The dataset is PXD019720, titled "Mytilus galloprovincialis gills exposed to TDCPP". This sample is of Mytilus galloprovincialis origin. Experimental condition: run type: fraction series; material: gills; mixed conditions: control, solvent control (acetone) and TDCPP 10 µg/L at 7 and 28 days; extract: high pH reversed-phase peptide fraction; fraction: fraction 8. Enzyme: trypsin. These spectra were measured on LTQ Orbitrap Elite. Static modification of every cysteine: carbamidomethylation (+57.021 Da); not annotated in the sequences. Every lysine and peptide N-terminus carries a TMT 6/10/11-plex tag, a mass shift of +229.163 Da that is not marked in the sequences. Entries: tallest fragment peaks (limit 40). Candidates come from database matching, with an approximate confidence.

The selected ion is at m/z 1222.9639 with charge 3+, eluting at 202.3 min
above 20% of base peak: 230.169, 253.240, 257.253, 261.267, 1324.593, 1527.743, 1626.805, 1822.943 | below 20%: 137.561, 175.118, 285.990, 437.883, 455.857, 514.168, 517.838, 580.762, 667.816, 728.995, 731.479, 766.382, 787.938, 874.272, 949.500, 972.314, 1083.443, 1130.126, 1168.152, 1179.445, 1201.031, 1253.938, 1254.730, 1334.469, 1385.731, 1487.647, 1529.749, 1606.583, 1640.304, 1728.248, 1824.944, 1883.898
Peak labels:
175.118	y1 +R
949.500	y8
1527.743	y13
1626.805	y14 +V
1822.943	y16 +PV
1083.443	b7
1324.593	b9 +LQ
1487.647	b10 +Y
230.169	cleaved tag
Candidate: GYSQEECLQYKPVVYSNTIQSMMAIIR, probability 0.90
Monoisotopic mass: 3665.8661 Da
Share of listed intensity explained: 44%
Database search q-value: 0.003
Residues whose order the peaks leave open: G1-C7, L8-Q9, P12-V13, Y15-I19, Q20-I26